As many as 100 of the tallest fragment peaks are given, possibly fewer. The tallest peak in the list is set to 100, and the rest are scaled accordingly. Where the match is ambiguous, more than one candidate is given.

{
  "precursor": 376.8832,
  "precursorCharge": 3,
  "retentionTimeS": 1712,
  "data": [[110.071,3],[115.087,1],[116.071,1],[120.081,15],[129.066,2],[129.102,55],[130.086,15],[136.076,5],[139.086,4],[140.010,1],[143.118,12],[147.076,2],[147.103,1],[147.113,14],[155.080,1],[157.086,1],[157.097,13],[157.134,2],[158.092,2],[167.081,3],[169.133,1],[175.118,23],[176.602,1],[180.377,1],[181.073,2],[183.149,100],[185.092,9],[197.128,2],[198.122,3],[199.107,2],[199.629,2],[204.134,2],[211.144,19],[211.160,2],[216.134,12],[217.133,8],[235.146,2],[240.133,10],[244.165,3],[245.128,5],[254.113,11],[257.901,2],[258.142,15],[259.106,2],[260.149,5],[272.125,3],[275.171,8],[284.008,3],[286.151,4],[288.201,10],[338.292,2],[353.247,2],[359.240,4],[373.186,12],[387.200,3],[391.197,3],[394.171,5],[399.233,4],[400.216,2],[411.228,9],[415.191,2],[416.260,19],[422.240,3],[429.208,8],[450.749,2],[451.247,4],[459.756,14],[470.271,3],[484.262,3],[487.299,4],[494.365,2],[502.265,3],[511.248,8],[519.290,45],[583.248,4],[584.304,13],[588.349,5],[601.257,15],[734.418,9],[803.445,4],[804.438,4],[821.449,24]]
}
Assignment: PLPSSKPFQK - 0.99
Monoisotopic mass: 1127.6339 Da
Protein match: Spermatid perinuclear RNA-binding protein (STRBP, Q96SI9)
Species: Homo sapiens
Neutral mass: 1127.628 Da
Residues whose order the peaks leave open: P1-L2, S5-K6
Ions assigned: {"147.113": "y1", "275.171": "y2", "422.240": "y3", "519.290": "y4", "260.149": "y4^2", "734.418": "y6", "821.449": "y7", "411.228": "y7^2", "459.756": "y8^2", "211.144": "b2", "129.102": "y1-18", "130.086": "y1-17", "258.142": "y2-17", "502.265": "y4-17", "803.445": "y7-18", "450.749": "y8-18^2", "183.149": "a2", "157.097": "internal PS-28", "167.081": "internal PS-18", "185.092": "internal PS", "198.122": "internal SK-18", "216.134": "internal SK", "217.133": "internal PF-28", "245.128": "internal PF", "254.113": "internal PSS-18", "272.125": "internal PSS", "373.186": "internal PFQ", "400.216": "internal PSSK", "120.081": "immonium F"}

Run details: Organism of origin: Homo sapiens. Fragmentation was done with HCD.